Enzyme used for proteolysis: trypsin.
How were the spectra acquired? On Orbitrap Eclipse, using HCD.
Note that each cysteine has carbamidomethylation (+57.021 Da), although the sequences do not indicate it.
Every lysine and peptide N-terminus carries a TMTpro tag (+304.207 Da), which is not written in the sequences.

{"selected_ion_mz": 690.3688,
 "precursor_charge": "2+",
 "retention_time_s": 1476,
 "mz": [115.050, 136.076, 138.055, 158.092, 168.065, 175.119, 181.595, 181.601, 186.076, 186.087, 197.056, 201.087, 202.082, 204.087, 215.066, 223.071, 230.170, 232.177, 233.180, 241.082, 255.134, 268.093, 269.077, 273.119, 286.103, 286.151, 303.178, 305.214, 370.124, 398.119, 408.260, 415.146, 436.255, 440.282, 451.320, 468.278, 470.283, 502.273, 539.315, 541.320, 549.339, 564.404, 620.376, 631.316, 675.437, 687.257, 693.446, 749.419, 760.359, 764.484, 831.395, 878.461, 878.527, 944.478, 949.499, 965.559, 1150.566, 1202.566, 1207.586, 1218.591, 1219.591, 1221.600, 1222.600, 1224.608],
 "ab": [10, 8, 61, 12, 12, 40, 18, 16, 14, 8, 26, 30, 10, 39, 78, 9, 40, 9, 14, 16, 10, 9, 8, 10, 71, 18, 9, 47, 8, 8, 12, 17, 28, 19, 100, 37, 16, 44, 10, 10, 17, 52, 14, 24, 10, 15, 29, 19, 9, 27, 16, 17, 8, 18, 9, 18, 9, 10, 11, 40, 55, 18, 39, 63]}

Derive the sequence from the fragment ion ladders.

Precursor at m/z 690.3688 and 2+, hence neutral mass 1378.723 Da.

y series, read from the C-terminus, beginning at water plus a proton (19.018):
y1 175.119: +156.101 = R
y2 303.178: +128.059 = Q
y4 502.273: +199.095 = possibly A + Q (order not shown)
y5 631.316: +129.043 = E
y6 760.359: +129.043 = E
y7 831.395: +71.036 = A
y8 944.478: +113.083 = L/I
What is left from the last y ion to MH+: 435.25 = M with the terminal +304.21

b series | from N-terminus | start H+ (1.007):
b1 436.255: +435.248 = M with the terminal +304.21
b2 549.339: +113.084 = L/I
b3 620.376: +71.037 = A
b4 749.419: +129.043 = E
b5 878.461: +129.042 = E
b6 949.499: +71.038 = A
Between the last b ion and the whole peptide (MH+ - H2O): 412.22 = an unread stretch

b 949.499 plus y 303.178 differs from the neutral mass plus two protons by 128.06 = Q

The matched peptide is MIAEEAQQR, calculated mass 1378.720 Da. The masses do not tell L from I, so that choice is not read from the ladders.

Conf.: confident
Peak identities: y1-NH3 = 158.092, y1 = 175.119, y2-NH3 = 286.151, y2 = 303.178, whole tag = 305.214, a1 = 408.260, b1 = 436.255, y4 = 502.273, b2 = 549.339, b3 = 620.376, y5 = 631.316, b4 = 749.419, y6 = 760.359, y7 = 831.395, b5 = 878.461, y8 = 944.478, b6 = 949.499